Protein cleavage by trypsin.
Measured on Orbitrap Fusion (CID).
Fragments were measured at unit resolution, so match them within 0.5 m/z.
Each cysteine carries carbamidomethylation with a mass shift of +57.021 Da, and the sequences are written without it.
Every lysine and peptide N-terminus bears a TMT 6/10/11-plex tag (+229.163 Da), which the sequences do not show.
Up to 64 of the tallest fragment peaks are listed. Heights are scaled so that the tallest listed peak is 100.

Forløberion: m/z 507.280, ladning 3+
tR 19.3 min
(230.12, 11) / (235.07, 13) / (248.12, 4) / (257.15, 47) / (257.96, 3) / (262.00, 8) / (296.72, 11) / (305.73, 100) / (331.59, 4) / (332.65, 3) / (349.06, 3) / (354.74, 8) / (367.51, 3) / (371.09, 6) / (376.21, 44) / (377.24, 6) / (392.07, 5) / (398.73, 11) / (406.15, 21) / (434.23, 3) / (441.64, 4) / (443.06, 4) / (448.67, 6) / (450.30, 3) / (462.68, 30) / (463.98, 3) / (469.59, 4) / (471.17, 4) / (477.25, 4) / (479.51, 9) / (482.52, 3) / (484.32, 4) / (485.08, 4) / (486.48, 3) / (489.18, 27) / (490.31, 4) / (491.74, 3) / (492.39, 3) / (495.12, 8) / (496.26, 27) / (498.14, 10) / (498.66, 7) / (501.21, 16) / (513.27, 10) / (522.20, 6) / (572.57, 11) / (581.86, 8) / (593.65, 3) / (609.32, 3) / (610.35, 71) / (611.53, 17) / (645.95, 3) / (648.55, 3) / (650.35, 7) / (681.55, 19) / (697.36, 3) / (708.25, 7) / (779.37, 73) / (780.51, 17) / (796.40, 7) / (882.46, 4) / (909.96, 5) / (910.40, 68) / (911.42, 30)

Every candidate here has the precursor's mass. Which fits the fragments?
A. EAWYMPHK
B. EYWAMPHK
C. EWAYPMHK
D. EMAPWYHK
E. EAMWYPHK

B, that is, EYWAMPHK. Matched b and y fragment ions: 9 for A, 11 for B, 6 for C, 5 for D and 7 for E.

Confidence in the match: 99%
Peak labels:
  376.21 y1
  513.27 y2
  257.15 y2^2
  610.35 y3
  305.73 y3^2
  522.20 b2
  708.25 b3
  779.37 b4
  910.40 b5
  496.26 y2-NH3
  501.21 prec-H2O^3
  377.24 y1 isotope
  611.53 y3 isotope
  780.51 b4 isotope
  911.42 b5 isotope